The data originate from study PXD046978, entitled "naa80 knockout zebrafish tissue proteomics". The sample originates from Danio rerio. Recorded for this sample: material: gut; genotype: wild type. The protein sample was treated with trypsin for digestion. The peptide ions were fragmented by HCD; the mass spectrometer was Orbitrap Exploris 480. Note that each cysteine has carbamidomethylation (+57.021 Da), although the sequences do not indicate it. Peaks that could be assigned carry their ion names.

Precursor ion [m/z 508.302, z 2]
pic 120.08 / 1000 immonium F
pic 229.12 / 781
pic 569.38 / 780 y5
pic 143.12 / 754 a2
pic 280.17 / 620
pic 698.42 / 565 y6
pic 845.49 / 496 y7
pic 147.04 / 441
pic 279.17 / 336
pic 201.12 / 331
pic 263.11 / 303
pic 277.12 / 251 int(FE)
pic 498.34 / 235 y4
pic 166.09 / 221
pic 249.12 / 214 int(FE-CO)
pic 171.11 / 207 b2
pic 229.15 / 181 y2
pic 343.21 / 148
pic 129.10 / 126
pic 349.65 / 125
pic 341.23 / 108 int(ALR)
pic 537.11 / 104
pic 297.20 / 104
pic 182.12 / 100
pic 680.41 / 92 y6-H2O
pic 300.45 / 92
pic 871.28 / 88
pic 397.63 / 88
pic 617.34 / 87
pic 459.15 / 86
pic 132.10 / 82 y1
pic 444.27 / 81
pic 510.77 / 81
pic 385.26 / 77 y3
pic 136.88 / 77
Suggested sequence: GIFEALRPL
Reliability: confident, 99%
PTMs: none; Formula: C48H78N12O12; Calculated mass: 1014.5862 Da; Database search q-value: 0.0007; From protein: Cytoplasmic dynein 1 heavy chain 1 (dync1h1, Q2LEK1); Location: 2804-2812; Species: Danio rerio; Observed mass: 1014.589 Da; Termini: one end was not made by the enzyme; Residues the ladder does not order: G1-I2